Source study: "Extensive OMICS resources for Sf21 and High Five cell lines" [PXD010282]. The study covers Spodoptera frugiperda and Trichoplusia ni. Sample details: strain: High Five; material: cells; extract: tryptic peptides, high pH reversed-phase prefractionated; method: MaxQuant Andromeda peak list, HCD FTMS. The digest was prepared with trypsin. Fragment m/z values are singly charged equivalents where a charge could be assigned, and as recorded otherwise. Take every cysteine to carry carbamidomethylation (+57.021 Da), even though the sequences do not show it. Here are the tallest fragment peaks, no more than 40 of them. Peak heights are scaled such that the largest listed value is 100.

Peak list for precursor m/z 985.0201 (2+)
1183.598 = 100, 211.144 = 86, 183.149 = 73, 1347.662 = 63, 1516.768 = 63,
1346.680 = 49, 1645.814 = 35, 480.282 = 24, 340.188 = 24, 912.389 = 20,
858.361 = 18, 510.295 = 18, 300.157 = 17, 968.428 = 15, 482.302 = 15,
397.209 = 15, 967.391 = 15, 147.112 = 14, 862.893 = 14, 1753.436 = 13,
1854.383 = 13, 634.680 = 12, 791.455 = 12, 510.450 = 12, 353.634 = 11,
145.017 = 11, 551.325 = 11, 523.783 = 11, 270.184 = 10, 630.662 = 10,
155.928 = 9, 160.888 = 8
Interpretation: LPIEGLYFEDQLASFVK [99%]
Modified residues: none
Elemental formula: C94H141N19O27
Precursor mass error: +0.6 ppm
Intensity explained: 66%
Protein's organism: Trichoplusia ni
Precursor neutral mass: 1968.026 Da
Stretches of unproven order: L1-P2, F8-L12, S14-V16
Interpreted peaks:
- y10, 1183.598
- b2, 211.144
- a2, 183.149
- y13, 1516.768
- y11, 1346.680
- y14, 1645.814
- y4, 480.282
- int(PIE), 340.188
- b5, 510.295
- int(IEG), 300.157
- a5, 482.302
- int(PIEG), 397.209
- y1, 147.112
- y5, 551.325